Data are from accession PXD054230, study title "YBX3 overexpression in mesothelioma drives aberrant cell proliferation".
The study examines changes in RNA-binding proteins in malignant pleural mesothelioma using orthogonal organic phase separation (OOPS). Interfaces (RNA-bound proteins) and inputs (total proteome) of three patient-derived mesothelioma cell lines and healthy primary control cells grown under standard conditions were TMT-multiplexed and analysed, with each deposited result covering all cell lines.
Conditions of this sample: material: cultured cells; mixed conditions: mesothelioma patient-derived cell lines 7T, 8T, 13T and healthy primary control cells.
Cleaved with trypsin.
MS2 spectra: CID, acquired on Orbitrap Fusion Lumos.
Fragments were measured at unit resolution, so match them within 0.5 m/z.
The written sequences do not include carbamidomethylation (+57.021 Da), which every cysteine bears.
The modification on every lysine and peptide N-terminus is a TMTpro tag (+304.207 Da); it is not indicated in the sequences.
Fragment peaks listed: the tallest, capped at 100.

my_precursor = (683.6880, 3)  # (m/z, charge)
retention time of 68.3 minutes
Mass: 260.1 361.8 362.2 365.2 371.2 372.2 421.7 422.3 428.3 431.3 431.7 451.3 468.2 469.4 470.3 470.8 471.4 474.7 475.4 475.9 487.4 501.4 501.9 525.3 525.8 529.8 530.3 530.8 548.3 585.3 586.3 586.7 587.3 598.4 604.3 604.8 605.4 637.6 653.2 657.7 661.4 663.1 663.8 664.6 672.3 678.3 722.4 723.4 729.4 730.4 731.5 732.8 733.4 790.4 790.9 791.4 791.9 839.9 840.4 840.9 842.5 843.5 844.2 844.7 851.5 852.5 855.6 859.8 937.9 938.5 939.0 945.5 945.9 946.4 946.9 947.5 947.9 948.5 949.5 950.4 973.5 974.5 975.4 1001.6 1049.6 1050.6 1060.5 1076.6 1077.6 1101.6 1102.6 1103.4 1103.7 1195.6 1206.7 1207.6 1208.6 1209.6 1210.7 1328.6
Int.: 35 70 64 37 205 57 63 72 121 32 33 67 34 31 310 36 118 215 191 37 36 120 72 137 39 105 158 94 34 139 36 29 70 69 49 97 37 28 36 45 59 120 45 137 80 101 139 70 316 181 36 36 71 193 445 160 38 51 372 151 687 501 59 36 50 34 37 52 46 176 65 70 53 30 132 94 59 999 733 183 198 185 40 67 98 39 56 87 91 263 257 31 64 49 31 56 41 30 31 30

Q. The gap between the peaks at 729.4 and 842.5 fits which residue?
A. Peak-to-peak difference 113.1; matches leucine or isoleucine (L/I), residue mass 113.1.

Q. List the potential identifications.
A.
1. YGFGLMQPEHDVPVR: 99%

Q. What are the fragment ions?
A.
371.2  y3
470.3  y4
585.3  y5
722.4  y6
851.5  y7
948.5  y8
474.7  y8^2
1076.6  y9
1207.6  y10
604.8  y10^2
468.2  b1
525.3  b2
672.3  b3
729.4  b4
842.5  b5
973.5  b6
1101.6  b7
664.6  b9^2
732.8  b10^2
790.4  b11^2
840.4  b12^2
937.9  b14^2
529.8  y9-H2O^2
372.2  y3 iso1
586.3  y5 iso1
723.4  y6 iso1
730.4  b4 iso1
852.5  y7 iso1
949.5  y8 iso1
1208.6  y10 iso1